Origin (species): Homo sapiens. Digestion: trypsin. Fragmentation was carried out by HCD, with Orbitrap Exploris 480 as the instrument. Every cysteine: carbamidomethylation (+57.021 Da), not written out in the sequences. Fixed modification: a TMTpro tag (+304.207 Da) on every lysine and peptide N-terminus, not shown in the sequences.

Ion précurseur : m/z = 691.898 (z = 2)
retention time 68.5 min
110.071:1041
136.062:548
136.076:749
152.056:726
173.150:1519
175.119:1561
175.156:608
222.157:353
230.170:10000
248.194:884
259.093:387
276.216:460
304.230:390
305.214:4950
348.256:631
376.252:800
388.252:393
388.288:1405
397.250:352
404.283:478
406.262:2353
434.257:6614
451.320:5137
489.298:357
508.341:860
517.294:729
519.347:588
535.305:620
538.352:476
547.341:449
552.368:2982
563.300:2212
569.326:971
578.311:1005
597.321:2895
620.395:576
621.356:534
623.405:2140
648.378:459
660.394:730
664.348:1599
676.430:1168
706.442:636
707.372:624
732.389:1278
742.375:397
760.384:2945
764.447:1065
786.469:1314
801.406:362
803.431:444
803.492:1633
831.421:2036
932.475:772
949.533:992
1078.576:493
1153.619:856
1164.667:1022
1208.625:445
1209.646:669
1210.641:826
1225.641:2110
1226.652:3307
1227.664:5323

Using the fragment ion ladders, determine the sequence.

Precursor at m/z 691.898 and 2+, hence neutral mass 1381.781 Da.

In the y series, reading runs from the C-terminus and begins at water plus a proton (19.018):
y1 451.320: +432.302 = K(+304.21)
y2 508.341: +57.021 = G
y4 676.430: +168.089 = maybe A + P; order not shown
Between the last y ion and the whole peptide (MH+): 706.36 = a stretch that the mass alone does not identify

b-ion series, N-terminus onward, starting at 1.007 (a proton):
b1 434.257: +433.250 = E with the terminal +304.21
b2 547.341: +113.084 = L/I
b3 707.372: +160.031 = C(+57.02)
b? 932.475: +225.103 = maybe P + Q; order not shown
Final b -> MH+ less water: 432.30 = K(+304.21)

Together the steps give ELC[168.089 Da]GK, with each open stretch written as its mass. Any L could be I.

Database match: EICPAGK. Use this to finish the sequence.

168.089: PA, 168.090 by calculation
Total: 1381.788 Da calculated, 1381.781 Da from the precursor.

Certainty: highly likely
Peak annotations: y_1 = 451.32 | y_2 = 508.34 | y_4 = 676.43 | b_1 = 434.26 | b_2 = 547.34 | b_3 = 707.37 | b_6 = 932.48 | a_1 = 406.26 | a_2 = 519.35 | cleaved tag = 305.21